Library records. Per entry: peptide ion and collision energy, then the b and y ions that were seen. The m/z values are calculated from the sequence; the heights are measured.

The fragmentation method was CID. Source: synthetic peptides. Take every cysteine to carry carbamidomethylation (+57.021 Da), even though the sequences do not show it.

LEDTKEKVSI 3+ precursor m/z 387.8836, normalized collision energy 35
```text
- 132.102 = 40 y1
- 219.134 = 20 y2
- 243.134 = 110 b2
- 294.155 = 10 b5++
- 352.221 = 20 y6++
- 358.161 = 519 b3
- 358.677 = 80 b6++
- 402.745 = 999 y7++
- 446.297 = 20 y4
- 459.209 = 10 b4
- 460.258 = 280 y8++
- 472.258 = 10 b8++
- 515.774 = 160 b9++
- 524.780 = 549 y9++
- 575.340 = 80 y5
```

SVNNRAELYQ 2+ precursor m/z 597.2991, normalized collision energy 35
```text
- 187.108 = 10 b2
- 310.140 = 659 y2
- 423.224 = 310 y3
- 442.733 = 20 b8++
- 504.249 = 170 y8++
- 524.265 = 280 b9++
- 552.266 = 80 y4
- 553.783 = 30 y9++
- 571.295 = 110 b5
- 623.304 = 60 y5
- 642.332 = 110 b6
- 771.374 = 609 b7
- 779.405 = 20 y6
- 884.458 = 999 b8
- 893.448 = 30 y7
- 1007.490 = 100 y8
- 1047.522 = 989 b9
```

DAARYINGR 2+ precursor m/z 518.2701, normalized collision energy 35
```text
- 175.119 = 20 y1
- 187.071 = 20 b2
- 232.140 = 60 y2
- 346.183 = 30 y3
- 414.210 = 30 b4
- 425.238 = 30 y7++
- 459.267 = 40 y4
- 460.757 = 999 y8++
- 577.273 = 10 b5
- 622.331 = 90 y5
- 690.357 = 50 b6
- 804.400 = 20 b7
- 861.421 = 20 b8
```

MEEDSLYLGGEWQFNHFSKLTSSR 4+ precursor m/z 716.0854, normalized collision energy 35
```text
- 261.090 = 80 b2
- 262.151 = 10 y2
- 390.133 = 30 b3
- 450.231 = 20 y4
- 463.259 = 20 y8++
- 505.160 = 30 b4
- 531.788 = 20 y9++
- 546.611 = 40 y13+++
- 563.315 = 30 y5
- 588.810 = 20 y10++
- 589.625 = 10 y14+++
- 592.192 = 30 b5
- 608.632 = 50 y15+++
- 627.639 = 80 y16+++
- 662.344 = 90 y11++
- 665.334 = 200 y17+++
- 691.410 = 20 y6
- 705.276 = 60 b6
- 726.373 = 40 y12++
- 757.383 = 100 y19+++
- 778.442 = 20 y7
- 786.394 = 160 y20+++
- 819.413 = 180 y13++
- 824.736 = 200 y21+++
- 838.386 = 10 b21+++
- 867.397 = 10 b22+++
- 868.339 = 999 b7
- 883.934 = 70 y14++
- 910.765 = 340 y23+++
- 912.445 = 200 y15++
- 925.510 = 20 y8
- 940.956 = 789 y16++
- 968.912 = 10 b16++
- 981.423 = 20 b8
- 997.498 = 330 y17++
- 1079.029 = 210 y18++
- 1135.571 = 30 y19++
- 1179.087 = 10 y20++
- 1236.601 = 20 y21++
```

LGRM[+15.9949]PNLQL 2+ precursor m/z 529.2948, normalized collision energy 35
```text
- 260.160 = 60 y2
- 327.214 = 20 b3
- 343.176 = 10 b6++
- 373.245 = 20 y3
- 399.718 = 80 b7++
- 463.747 = 999 b8++
- 472.753 = 70 y8++
- 474.249 = 80 b4
- 584.340 = 60 y5
- 685.345 = 80 b6
- 731.376 = 10 y6
- 798.429 = 270 b7
- 926.488 = 10 b8
```

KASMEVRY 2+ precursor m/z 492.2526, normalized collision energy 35
```text
- 182.081 = 70 y1
- 200.139 = 100 b2
- 274.131 = 30 b5++
- 287.171 = 10 b3
- 338.182 = 50 y2
- 392.687 = 30 y6++
- 401.716 = 180 b7++
- 418.212 = 30 b4
- 437.251 = 490 y3
- 547.254 = 170 b5
- 566.293 = 180 y4
- 646.323 = 40 b6
- 697.334 = 170 y5
- 784.366 = 869 y6
- 802.424 = 20 b7
- 855.403 = 999 y7
```

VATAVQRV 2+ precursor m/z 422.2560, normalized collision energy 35
```text
- 171.113 = 300 b2
- 272.160 = 200 b3
- 274.187 = 100 y2
- 337.203 = 699 y6++
- 343.198 = 400 b4
- 363.716 = 699 b7++
- 372.722 = 400 y7++
- 402.246 = 500 y3
- 442.266 = 300 b5
- 501.314 = 599 y4
- 572.352 = 300 y5
- 673.399 = 999 y6
```

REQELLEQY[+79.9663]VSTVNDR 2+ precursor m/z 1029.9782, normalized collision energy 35
```text
- 404.189 = 120 y3
- 414.210 = 90 b3
- 503.257 = 120 y4
- 513.764 = 30 b8++
- 517.221 = 50 y8++
- 543.252 = 470 b4
- 581.250 = 30 y9++
- 604.305 = 110 y5
- 635.279 = 60 b9++
- 645.772 = 70 y10++
- 656.336 = 240 b5
- 684.813 = 40 b10++
- 691.337 = 280 y6
- 702.314 = 30 y11++
- 728.329 = 380 b11++
- 769.420 = 639 b6
- 778.853 = 10 b12++
- 790.405 = 180 y7
- 823.377 = 50 y13++
- 828.387 = 80 b13++
- 885.409 = 30 b14++
- 887.406 = 50 y14++
- 898.463 = 999 b7
- 942.922 = 100 b15++
- 951.928 = 110 y15++
- 1161.494 = 50 y9
- 1269.551 = 250 b9
- 1290.536 = 90 y10
- 1368.620 = 490 b10
- 1403.620 = 250 y11
- 1455.652 = 40 b11
- 1516.704 = 230 y12
- 1556.699 = 30 b12
- 1645.747 = 20 y13
- 1655.768 = 40 b13
- 1769.811 = 90 b14
- 1884.838 = 539 b15
- 1902.848 = 40 y15
```

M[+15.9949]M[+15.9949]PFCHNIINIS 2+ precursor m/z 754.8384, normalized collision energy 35
```text
- 295.078 = 20 b2
- 333.177 = 20 y3
- 446.261 = 20 y4
- 532.212 = 40 b8++
- 588.754 = 70 b9++
- 645.775 = 699 b10++
- 699.230 = 10 b5
- 702.317 = 999 b11++
- 1063.416 = 70 b8
- 1176.500 = 140 b9
- 1214.599 = 40 y10
```

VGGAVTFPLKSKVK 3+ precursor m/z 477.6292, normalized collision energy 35
```text
- 157.097 = 75 b2
- 214.119 = 37 b3
- 285.156 = 100 b4
- 384.224 = 75 b5
- 400.274 = 37 y7++
- 461.308 = 25 y4
- 524.332 = 250 y9++
- 573.866 = 337 y10++
- 593.353 = 37 b12++
- 609.384 = 75 y11++
- 637.895 = 787 y12++
- 642.887 = 25 b13++
- 666.406 = 999 y13++
- 799.540 = 25 y7
```

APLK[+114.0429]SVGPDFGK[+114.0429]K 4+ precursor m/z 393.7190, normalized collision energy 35
```text
- 130.422 = 10 y2+++
- 147.113 = 40 y1
- 169.097 = 30 b2
- 262.663 = 90 b4++
- 269.145 = 40 y6+++
- 282.181 = 40 b3
- 297.174 = 220 y4++
- 306.179 = 50 b5++
- 321.175 = 30 y8+++
- 350.186 = 70 y9+++
- 355.713 = 220 b6++
- 384.224 = 240 b7++
- 403.214 = 190 y6++
- 430.898 = 60 y10+++
- 431.725 = 999 y7++
- 432.751 = 100 b8++
- 446.272 = 60 y3
- 468.593 = 80 y11+++
- 475.921 = 10 b12+++
- 481.259 = 190 y8++
- 490.264 = 140 b9++
- 500.944 = 40 y12+++
- 524.319 = 150 b4
- 563.798 = 40 b10++
- 593.341 = 40 y4
- 611.351 = 20 b5
- 645.844 = 20 y10++
- 708.367 = 20 y5
- 710.420 = 20 b6
```

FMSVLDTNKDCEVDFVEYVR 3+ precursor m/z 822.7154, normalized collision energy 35
```text
- 274.187 = 30 y2
- 279.116 = 40 b2
- 366.148 = 40 b3
- 437.251 = 160 y3
- 464.232 = 20 y7++
- 465.217 = 30 b4
- 513.766 = 20 y8++
- 566.293 = 390 y4
- 576.274 = 30 b10++
- 578.301 = 50 b5
- 656.289 = 50 b11++
- 658.303 = 50 y10++
- 665.362 = 340 y5
- 693.328 = 90 b6
- 715.816 = 30 y11++
- 720.810 = 160 b12++
- 770.345 = 310 b13++
- 779.864 = 90 y12++
- 794.375 = 120 b7
- 812.430 = 280 y6
- 827.858 = 40 b14++
- 836.885 = 70 y13++
- 887.409 = 190 y14++
- 901.392 = 110 b15++
- 908.418 = 40 b8
- 927.457 = 649 y7
- 944.923 = 519 y15++
- 950.926 = 220 b16++
- 1001.465 = 629 y16++
- 1015.448 = 170 b17++
- 1026.526 = 200 y8
- 1036.513 = 60 b9
- 1050.999 = 90 y17++
- 1094.515 = 999 y18++
- 1096.979 = 100 b18++
- 1146.514 = 110 b19++
- 1151.540 = 50 b10
- 1155.568 = 60 y9
- 1160.035 = 30 y19++
- 1311.571 = 20 b11
- 1315.599 = 10 y10
- 1430.626 = 10 y11
- 1440.613 = 40 b12
- 1539.682 = 10 b13
```

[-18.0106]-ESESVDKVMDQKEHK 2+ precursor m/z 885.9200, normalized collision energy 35
```text
- 284.172 = 120 y2
- 379.172 = 120 b7++
- 413.214 = 90 y3
- 415.146 = 110 b4
- 428.706 = 60 b8++
- 458.221 = 30 y7++
- 494.226 = 80 b9++
- 507.755 = 140 y8++
- 514.214 = 80 b5
- 541.309 = 160 y4
- 551.740 = 30 b10++
- 571.803 = 230 y9++
- 615.769 = 90 b11++
- 629.241 = 130 b6
- 669.368 = 480 y5
- 678.851 = 110 y11++
- 679.816 = 90 b12++
- 722.367 = 290 y12++
- 744.338 = 240 b13++
- 757.336 = 999 b7
- 784.395 = 140 y6
- 786.888 = 250 y13++
- 812.867 = 609 b14++
- 830.404 = 400 y14++
- 856.405 = 320 b8
- 915.435 = 380 y7
- 987.445 = 130 b9
- 1014.504 = 250 y8
- 1102.472 = 909 b10
- 1142.599 = 170 y9
- 1230.531 = 10 b11
- 1257.626 = 110 y10
- 1356.694 = 10 y11
- 1358.626 = 180 b12
- 1487.668 = 60 b13
- 1624.727 = 50 b14
```

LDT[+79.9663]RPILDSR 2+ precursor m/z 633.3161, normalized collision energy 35
```text
- 262.151 = 999 y2
- 377.178 = 30 y3
- 428.754 = 190 y7++
- 445.231 = 40 b7++
- 490.262 = 20 y4
- 502.744 = 10 b8++
- 519.261 = 140 y8++
- 546.260 = 10 b9++
- 566.233 = 110 b4
- 576.774 = 30 y9++
- 603.346 = 20 y5
- 700.399 = 200 y6
- 776.370 = 50 b6
- 889.454 = 40 b7
- 1004.481 = 589 b8
```